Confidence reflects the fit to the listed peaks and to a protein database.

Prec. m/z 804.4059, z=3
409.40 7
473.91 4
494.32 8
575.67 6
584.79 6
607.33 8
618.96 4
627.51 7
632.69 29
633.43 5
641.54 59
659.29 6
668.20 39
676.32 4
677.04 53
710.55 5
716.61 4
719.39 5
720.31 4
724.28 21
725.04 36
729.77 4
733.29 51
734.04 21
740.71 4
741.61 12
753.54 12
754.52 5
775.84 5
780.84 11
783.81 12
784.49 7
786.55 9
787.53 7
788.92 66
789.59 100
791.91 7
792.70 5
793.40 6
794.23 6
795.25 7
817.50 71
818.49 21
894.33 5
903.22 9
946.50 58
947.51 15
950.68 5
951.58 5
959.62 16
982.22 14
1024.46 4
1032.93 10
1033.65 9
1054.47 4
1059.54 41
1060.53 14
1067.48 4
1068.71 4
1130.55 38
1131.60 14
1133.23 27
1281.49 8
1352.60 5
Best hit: MHQLENTEANIALEPLLM(ox)AEK (prob. 0.99)
Mods: oxidation on M18; Chemical formula: C103H171N27O35S2; Calculated monoisotopic mass: 2410.1872 Da; Intensity explained: 60%; Bond coverage: 12 of 20; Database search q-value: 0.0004
Interpreted peaks: 409.40 (y7²⁺); 473.91 (y8²⁺); 494.32 (y4); 584.79 (b10²⁺); 607.33 (y5); 641.54 (b11²⁺); 677.04 (b12²⁺); 724.28 (b13-H2O²⁺); 733.29 (b13²⁺); 788.92 (b14-H2O²⁺); 817.50 (y7); 818.49 (y7+i); 903.22 (b16²⁺); 946.50 (y8); 947.51 (y8+i); 951.58 (y17²⁺); 959.62 (b17²⁺); 1032.93 (b18²⁺); 1054.47 (b9); 1059.54 (y9); 1060.53 (y9+i); 1068.71 (b19²⁺); 1130.55 (y10); 1131.60 (y10+i); 1133.23 (b20²⁺); 1281.49 (b11); 1352.60 (b12)

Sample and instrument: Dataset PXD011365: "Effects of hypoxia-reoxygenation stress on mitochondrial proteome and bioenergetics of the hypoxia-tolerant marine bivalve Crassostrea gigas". The specimen is from Magallana gigas. The sample: material: gill mitochondria. The digest was prepared with trypsin. For these spectra the fragmentation method was CID. Fragment m/z values are accurate only to about 0.5.